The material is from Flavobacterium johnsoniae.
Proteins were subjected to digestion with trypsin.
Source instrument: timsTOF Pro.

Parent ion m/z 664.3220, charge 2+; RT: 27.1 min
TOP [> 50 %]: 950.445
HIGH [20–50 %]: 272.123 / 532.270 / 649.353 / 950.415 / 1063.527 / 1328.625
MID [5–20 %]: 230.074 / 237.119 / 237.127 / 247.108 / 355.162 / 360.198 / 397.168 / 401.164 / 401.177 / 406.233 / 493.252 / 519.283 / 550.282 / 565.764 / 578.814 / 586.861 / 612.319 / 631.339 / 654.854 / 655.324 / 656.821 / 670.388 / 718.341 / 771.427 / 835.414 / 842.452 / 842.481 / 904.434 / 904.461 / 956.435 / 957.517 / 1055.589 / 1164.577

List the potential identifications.
#1 YTIN[+0.9840]GEVGSTGTK: very high, 99%

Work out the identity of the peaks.
  237.127 a2
  247.108 b2-H2O
  360.198 b3-H2O
  401.164 N[+0.9840]GEV internal
  406.233 y4
  532.270 y11++
  550.282 y6
  631.339 y7-H2O
  649.353 y7
  655.324 prec-H2O++
  835.414 y9
  950.445 y10
  1063.527 y11
  1164.577 y12

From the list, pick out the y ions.
y4, y6, y7, y9, y10, y11 and y12.

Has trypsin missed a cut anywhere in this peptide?
Zero missed sites.

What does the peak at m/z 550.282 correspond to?
m/z 550.282 = y6; the last 6 residues (GSTGTK), charge 1+.